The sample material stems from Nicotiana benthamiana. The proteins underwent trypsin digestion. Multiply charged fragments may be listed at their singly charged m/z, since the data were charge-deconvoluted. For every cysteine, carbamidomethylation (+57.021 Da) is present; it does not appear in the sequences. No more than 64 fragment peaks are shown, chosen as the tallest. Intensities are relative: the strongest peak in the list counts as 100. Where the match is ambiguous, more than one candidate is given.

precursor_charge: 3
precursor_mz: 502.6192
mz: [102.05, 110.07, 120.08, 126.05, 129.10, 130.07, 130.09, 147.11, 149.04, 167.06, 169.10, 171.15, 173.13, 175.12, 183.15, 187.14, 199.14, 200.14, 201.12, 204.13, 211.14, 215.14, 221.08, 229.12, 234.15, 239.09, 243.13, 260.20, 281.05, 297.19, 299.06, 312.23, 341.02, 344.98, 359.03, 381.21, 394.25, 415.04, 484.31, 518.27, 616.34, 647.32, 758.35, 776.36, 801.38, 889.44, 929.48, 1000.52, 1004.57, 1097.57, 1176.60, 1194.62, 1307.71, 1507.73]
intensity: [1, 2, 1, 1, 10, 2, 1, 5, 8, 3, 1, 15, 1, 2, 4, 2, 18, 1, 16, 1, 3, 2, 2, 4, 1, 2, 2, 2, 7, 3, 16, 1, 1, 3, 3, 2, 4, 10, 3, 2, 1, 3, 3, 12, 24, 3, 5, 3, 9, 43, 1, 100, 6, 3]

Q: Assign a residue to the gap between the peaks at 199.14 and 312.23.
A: They sit 113.09 apart, and that matches leucine or isoleucine (L/I) (residue mass 113.08).

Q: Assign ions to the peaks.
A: 175.12: y1 +R, 647.32: y5, 801.38: y7 +PG, 929.48: y8 +K, 1000.52: y9 +A, 1097.57: y10 +P, 1194.62: y11 +P, 1307.71: y12 +L, 199.14: b2 +VV, 312.23: b3 +L, 1176.60: y11-18, 171.15: a2, 169.10: int(PA), 183.15: int(LP-28), 200.14: int(AK), 211.14: int(LP), 297.19: int(PAK), 394.25: int(PPAK), 102.05: immonium E

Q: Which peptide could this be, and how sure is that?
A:
1. VVLPPAKPGQEQSR	99%

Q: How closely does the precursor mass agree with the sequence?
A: The error is -0.3 ppm relative to the theoretical m/z of 502.6193.